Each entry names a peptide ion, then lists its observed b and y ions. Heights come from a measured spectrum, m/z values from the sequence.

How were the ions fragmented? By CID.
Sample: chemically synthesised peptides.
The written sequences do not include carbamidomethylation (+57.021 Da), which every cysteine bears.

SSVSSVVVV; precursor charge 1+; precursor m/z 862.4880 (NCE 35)
(274.140,8) b3,
(316.223,14) y3,
(361.172,32) b4,
(415.292,17) y4,
(448.204,7) b5,
(502.324,26) y5,
(547.272,268) b6,
(589.356,53) y6,
(646.341,580) b7,
(688.424,28) y7,
(745.409,999) b8,
(775.456,5) y8

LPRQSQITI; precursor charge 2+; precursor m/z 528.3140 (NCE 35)
(211.144,10) b2,
(233.150,498) y2,
(248.156,1) b4 2+,
(291.672,3) b5 2+,
(346.234,80) y3,
(355.701,113) b6 2+,
(367.245,56) b3,
(412.243,201) b7 2+,
(423.246,9) y7 2+,
(462.767,776) b8 2+,
(471.772,546) y8 2+,
(474.292,23) y4,
(495.304,46) b4,
(561.324,8) y5,
(582.336,44) b5,
(689.383,31) y6,
(710.394,355) b6,
(823.478,999) b7,
(845.484,41) y7,
(924.526,57) b8,
(942.537,32) y8

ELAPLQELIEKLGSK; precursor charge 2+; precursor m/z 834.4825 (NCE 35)
(234.145,1) y2,
(243.134,5) b2,
(291.166,29) y3,
(314.171,6) b3,
(404.250,30) y4,
(411.224,2) b4,
(444.282,1) y8 2+,
(508.803,1) y9 2+,
(524.308,6) b5,
(532.345,54) y5,
(572.832,16) y10 2+,
(629.374,10) y11 2+,
(632.861,1) b11 2+,
(652.366,14) b6,
(661.388,71) y6,
(677.901,999) y12 2+,
(713.419,358) y13 2+,
(769.961,55) y14 2+,
(774.472,67) y7,
(781.409,17) b7,
(887.556,71) y8,
(894.493,19) b8,
(1007.577,18) b9,
(1016.599,88) y9,
(1136.620,25) b10,
(1144.657,68) y10,
(1257.741,14) y11,
(1264.715,8) b11,
(1354.794,131) y12,
(1377.799,35) b12,
(1425.831,14) y13,
(1434.820,8) b13,
(1521.852,9) b14,
(1538.915,1) y14

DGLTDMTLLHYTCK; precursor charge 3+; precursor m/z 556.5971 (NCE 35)
(173.056,5) b2,
(286.131,53) y4 2+,
(286.140,53) b3,
(307.143,2) y2,
(354.660,11) y5 2+,
(387.187,29) b4,
(408.191,2) y3,
(411.202,10) y6 2+,
(467.744,26) y7 2+,
(502.214,8) b5,
(518.268,47) y8 2+,
(571.254,9) y4,
(583.788,72) y9 2+,
(633.255,10) b6,
(641.302,266) y10 2+,
(691.826,999) y11 2+,
(708.313,9) y5,
(734.303,3) b7,
(748.368,80) y12 2+,
(776.879,7) y13 2+,
(821.397,1) y6,
(847.387,2) b8,
(934.482,1) y7,
(960.471,1) b9,
(1097.530,1) b10

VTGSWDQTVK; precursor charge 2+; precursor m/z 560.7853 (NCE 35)
(201.123,202) b2,
(246.181,26) y2,
(258.145,8) b3,
(345.177,61) b4,
(347.229,51) y3,
(388.701,19) y6 2+,
(432.217,15) y7 2+,
(460.727,110) y8 2+,
(475.287,77) y4,
(511.251,322) y9 2+,
(531.256,54) b5,
(590.314,198) y5,
(646.283,42) b6,
(774.342,19) b7,
(776.394,254) y6,
(863.426,104) y7,
(875.389,20) b8,
(920.447,999) y8,
(974.458,60) b9,
(1021.495,87) y9

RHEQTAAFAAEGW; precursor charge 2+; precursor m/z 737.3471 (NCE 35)
(205.097,1) y1,
(262.119,65) y2,
(294.167,31) b2,
(362.180,13) b6 2+,
(391.161,57) y3,
(397.699,59) b7 2+,
(423.210,28) b3,
(462.198,113) y4,
(471.233,213) b8 2+,
(506.752,535) b9 2+,
(533.235,150) y5,
(542.270,429) b10 2+,
(551.268,70) b4,
(606.791,999) b11 2+,
(635.302,393) b12 2+,
(652.316,60) b5,
(659.297,3) y12 2+,
(680.304,155) y6,
(723.353,103) b6,
(751.341,49) y7,
(794.390,379) b7,
(822.378,23) y8,
(923.426,33) y9,
(941.459,503) b8,
(1012.496,481) b9,
(1051.484,21) y10,
(1083.533,318) b10,
(1180.527,20) y11,
(1212.576,133) b11,
(1269.597,45) b12,
(1317.586,1) y12

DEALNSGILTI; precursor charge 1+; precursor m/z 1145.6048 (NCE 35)
(429.198,17) b4,
(459.318,6) y4,
(516.339,7) y5,
(543.241,23) b5,
(603.371,59) y6,
(630.273,50) b6,
(687.294,61) b7,
(717.414,113) y7,
(800.378,444) b8,
(830.498,86) y8,
(901.535,102) y9,
(913.463,746) b9,
(1014.510,999) b10,
(1030.578,145) y10